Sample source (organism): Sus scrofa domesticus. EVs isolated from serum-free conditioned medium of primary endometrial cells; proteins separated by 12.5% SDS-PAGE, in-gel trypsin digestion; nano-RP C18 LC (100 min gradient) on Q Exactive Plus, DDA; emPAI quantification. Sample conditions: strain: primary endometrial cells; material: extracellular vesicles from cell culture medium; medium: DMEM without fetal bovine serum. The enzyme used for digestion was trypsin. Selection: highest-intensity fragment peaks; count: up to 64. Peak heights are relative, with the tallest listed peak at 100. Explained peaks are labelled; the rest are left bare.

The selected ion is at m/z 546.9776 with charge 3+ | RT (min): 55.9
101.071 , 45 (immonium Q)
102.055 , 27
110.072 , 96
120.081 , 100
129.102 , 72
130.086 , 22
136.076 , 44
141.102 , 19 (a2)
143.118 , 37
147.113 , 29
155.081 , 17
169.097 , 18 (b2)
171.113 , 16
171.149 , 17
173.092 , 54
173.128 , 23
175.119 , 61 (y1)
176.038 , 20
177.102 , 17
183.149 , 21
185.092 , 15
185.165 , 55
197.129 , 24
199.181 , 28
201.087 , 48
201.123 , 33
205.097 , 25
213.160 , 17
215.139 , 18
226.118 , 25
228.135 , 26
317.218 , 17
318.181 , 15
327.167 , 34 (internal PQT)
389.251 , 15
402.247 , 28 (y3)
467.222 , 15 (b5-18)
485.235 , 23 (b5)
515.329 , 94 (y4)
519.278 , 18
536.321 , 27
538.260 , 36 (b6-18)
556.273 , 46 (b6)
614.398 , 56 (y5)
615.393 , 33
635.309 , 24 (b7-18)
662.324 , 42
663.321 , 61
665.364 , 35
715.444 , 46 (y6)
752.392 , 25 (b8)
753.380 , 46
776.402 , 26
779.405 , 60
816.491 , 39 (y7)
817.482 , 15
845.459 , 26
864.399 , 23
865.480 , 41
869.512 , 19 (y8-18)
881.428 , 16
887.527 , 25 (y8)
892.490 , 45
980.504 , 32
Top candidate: APQTSAPVATTVINIR
How sure: 0.99
PTMs: none | Formula: C71H123N21O23 | Monoisotopic mass: 1637.9101 Da | Matched intensity: 30% | Organism: Sus scrofa | Neutral mass: 1637.911 Da | Cleavage: one end was not made by the enzyme